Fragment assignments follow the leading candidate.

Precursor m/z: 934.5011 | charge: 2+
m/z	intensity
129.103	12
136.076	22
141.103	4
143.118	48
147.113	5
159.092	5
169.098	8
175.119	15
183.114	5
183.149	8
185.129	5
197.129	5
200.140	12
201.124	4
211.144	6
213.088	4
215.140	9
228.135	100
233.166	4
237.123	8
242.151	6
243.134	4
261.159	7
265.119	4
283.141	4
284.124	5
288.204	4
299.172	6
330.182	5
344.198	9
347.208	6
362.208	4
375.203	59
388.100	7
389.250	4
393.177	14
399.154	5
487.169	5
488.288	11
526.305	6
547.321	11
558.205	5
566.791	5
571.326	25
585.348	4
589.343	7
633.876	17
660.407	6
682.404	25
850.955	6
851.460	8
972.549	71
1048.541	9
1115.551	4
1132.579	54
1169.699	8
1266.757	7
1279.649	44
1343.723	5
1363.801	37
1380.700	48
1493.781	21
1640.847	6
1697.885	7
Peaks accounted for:
a1 143.12
y1 175.12
int(LT-H2O) 197.13
a2 200.14
int(LT) 215.14
b2 228.14
int(FL-CO) 233.17
int(FL) 261.16
y2 288.20
int(FLT-H2O) 344.20
a3 347.21
int(FLT) 362.21
b3 375.20
y3 389.25
b4 488.29
y5 547.32
y10^2+ 566.79
b5-H2O 571.33
b5 589.34
y6 660.41
y9 972.55
y10-NH3 1115.55
y10 1132.58
y11 1279.65
y12 1380.70
y13 1493.78
y14 1640.85
y15 1697.89
Best candidate: [Carbamidomethyl]-LGFLTFC[Carbamidomethyl]PTNLGTTLR
ID confidence: 0.80
Runners-up: [Carbamidomethyl]-LGFLTFC[Carbamidomethyl]PTNLGTTIR - 0.10

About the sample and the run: Sample details: material: dried whole insect powder. The digest was prepared with trypsin. The spectra were recorded on Q Exactive HF.